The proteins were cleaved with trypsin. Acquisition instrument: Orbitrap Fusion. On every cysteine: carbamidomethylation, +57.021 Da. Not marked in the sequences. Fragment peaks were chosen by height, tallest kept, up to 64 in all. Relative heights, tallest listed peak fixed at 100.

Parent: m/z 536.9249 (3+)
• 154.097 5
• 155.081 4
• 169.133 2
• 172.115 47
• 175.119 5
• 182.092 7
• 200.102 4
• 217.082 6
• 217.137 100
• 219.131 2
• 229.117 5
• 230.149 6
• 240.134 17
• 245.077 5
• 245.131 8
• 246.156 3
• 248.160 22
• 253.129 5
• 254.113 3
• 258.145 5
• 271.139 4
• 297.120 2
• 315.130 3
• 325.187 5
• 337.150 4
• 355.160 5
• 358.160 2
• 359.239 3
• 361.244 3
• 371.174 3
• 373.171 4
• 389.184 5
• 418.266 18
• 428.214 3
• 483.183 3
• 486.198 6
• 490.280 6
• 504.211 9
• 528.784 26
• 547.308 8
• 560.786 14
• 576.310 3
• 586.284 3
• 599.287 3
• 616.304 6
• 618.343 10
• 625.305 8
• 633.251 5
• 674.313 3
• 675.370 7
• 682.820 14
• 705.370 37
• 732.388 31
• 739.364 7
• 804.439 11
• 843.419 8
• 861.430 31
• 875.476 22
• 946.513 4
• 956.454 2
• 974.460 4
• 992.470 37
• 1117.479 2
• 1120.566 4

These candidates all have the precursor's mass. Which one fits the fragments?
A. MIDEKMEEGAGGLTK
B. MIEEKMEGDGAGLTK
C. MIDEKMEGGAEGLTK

C. Matches (b and y ions) = 12 for A, 6 for B and 15 for C.

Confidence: 99%
Peak assignments: 248.160 is y2, 361.244 is y3, 418.266 is y4, 547.308 is y5, 618.343 is y6, 675.370 is y7, 732.388 is y8, 861.430 is y9, 992.470 is y10, 1120.566 is y11, 560.786 is y11++, 625.305 is y12++, 682.820 is y13++, 739.364 is y14++, 245.131 is b2, 230.149 is y2-H2O, 843.419 is y9-H2O, 974.460 is y10-H2O, 616.304 is y12-H2O++, 674.313 is y13-NH3++, 599.287 is b5-H2O, 217.137 is a2, 217.082 is int DE-CO, 229.117 is int ID, 240.134 is int EK-H2O, 245.077 is int DE, 258.145 is int EK, 315.130 is int EGGA, 355.160 is int DEK-H2O, 358.160 is int IDE, 371.174 is int EKM-H2O, 373.171 is int DEK, 389.184 is int EKM, 504.211 is int DEKM
Likely co-fragmented peptide: QAAVSQMLAR, 2+, precursor 537.79. Ions: 175.119 is y1, 200.102 is b2, 246.156 is y2, 271.139 is b3, 359.239 is y3, 490.280 is y4, 705.370 is y6, 804.439 is y7, 875.476 is y8, 946.513 is y9